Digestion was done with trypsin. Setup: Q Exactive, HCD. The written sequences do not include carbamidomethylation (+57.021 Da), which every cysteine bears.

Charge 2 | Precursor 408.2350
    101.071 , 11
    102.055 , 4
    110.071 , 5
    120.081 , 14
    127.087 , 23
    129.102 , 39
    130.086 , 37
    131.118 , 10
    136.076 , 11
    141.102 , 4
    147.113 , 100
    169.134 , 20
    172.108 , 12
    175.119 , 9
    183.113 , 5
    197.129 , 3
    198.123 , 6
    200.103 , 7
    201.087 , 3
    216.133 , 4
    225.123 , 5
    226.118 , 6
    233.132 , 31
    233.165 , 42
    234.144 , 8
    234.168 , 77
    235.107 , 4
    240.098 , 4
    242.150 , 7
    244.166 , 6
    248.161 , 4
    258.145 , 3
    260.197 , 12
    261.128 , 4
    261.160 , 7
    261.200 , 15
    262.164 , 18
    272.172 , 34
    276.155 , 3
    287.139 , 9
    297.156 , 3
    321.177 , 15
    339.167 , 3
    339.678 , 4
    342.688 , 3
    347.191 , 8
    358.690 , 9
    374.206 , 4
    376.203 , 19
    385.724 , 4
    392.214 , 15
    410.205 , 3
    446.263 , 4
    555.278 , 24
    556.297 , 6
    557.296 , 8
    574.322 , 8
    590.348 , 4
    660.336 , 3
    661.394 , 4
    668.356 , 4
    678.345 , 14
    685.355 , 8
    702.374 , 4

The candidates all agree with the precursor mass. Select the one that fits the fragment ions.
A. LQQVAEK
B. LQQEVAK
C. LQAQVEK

Candidate A. Matched b and y fragment ions: 7 for A, 5 for B and 5 for C.

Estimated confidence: 98%
Assignments:
ion	m/z
Imm-Q	101.071
Imm-E	102.055
y1-H2O	129.102
y1-NH3	130.086
y1	147.113
b2-NH3	225.123
b2	242.150
y2-H2O	258.145
y2	276.155
y6-H2O^2+	342.688
y3	347.191
y4	446.263
y5-NH3	557.296
y5	574.322
y6-NH3	685.355
y6	702.374